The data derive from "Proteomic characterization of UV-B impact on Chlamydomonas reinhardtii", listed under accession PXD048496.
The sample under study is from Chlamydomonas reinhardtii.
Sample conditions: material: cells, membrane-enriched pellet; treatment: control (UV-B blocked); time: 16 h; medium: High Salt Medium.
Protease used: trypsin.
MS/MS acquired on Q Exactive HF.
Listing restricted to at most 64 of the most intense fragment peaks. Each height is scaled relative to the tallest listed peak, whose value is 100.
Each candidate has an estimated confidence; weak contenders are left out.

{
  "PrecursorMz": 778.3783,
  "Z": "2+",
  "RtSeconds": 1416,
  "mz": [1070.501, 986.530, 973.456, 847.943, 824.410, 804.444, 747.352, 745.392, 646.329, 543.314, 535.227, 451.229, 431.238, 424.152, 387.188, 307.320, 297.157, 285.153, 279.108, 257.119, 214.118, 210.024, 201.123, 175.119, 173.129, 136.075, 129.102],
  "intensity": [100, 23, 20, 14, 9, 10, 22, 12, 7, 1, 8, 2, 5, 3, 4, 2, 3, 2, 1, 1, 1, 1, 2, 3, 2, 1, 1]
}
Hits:
  SLADVPPGDIC(cam)AGQR [probable]
Formula: C64H106N20O23S; Monoisotopic mass: 1554.7460 Da; Mass error: -2.6 ppm; Explained intensity: 52%; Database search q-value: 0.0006; Observed mass: 1554.742 Da
Fragment assignments: y10+ (1070.501) | y9+ (973.456) | y4+ (431.238) | b4+ (387.188) | y1+ (175.119) | b2+ (201.123) | a2+ (173.129)